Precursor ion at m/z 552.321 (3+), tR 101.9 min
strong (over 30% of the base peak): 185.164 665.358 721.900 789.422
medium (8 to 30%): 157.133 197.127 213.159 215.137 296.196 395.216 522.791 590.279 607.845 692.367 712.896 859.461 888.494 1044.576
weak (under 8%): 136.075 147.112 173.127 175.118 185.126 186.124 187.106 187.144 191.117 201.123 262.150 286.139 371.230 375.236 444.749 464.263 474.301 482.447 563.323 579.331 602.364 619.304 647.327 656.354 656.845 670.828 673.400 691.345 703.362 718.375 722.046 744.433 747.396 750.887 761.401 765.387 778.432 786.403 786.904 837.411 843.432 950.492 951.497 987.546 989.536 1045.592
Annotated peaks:
173.127	int. IS-CO
175.118	y1
185.164	a2
186.124	int. GK
201.123	int. IS
213.159	b2
262.150	y2
286.139	int. LN[Deamidated]G
375.236	y3
474.301	y4
522.791	y10++
579.331	y11++
602.364	y5
607.845	y12++
656.354	y13-H2O++
656.845	y13-NH3++
665.358	y13++
673.400	y6
712.896	y14-H2O++
721.900	y14++
744.433	y7
778.432	y15++
859.461	y8
987.546	y9
1044.576	y10
Leading candidate: VILN[Deamidated]GLGKDAAQVISR (99%)
PTMs: deamidation on N4; Formula: C72H127N21O23; Monoisotopic mass: 1653.9414 Da; Measured neutral mass: 1653.941 Da

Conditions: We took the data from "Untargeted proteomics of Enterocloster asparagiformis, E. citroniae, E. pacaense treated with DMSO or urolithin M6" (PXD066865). Experimental condition: material: cell lysate; treatment: vehicle (DMSO); time: 4 h. Digested with trypsin. The instrument used was Orbitrap Fusion.